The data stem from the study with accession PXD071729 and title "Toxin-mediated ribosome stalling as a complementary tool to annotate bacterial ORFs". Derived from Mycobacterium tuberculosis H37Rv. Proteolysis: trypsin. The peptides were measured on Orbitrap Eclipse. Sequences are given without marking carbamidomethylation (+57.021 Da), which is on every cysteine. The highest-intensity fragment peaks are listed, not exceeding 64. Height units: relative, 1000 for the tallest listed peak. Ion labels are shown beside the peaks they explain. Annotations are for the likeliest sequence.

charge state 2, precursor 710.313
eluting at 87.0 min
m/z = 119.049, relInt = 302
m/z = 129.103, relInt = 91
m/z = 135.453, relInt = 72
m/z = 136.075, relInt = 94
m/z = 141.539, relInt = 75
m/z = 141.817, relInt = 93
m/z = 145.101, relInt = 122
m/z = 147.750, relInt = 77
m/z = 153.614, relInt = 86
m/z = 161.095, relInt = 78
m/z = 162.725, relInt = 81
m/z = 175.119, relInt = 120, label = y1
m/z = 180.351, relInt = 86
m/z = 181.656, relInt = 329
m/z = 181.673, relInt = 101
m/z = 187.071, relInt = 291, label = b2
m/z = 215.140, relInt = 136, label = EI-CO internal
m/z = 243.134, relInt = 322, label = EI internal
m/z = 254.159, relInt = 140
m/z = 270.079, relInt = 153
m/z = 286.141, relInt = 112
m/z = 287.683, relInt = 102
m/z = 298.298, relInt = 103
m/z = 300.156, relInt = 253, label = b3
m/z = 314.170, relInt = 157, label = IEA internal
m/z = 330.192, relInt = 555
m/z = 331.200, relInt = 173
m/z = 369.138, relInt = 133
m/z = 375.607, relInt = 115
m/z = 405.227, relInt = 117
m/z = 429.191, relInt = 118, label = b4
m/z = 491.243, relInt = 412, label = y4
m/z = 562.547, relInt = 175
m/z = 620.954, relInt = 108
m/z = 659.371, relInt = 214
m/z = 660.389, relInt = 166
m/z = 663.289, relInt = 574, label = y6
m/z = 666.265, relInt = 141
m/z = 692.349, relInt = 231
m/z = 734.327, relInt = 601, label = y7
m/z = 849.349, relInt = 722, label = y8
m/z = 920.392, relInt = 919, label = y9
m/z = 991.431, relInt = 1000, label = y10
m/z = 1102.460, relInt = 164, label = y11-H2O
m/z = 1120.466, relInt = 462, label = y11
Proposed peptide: GEIEAADAGDCGVR
Assignment confidence: secure, 99%
Intensity explained: 59%; Bonds covered: 9 of 13; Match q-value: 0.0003; From protein: Phosphoserine phosphatase SerB2 (serB2, O53289); Protein positions: 389-402; Protein's organism: Mycobacterium tuberculosis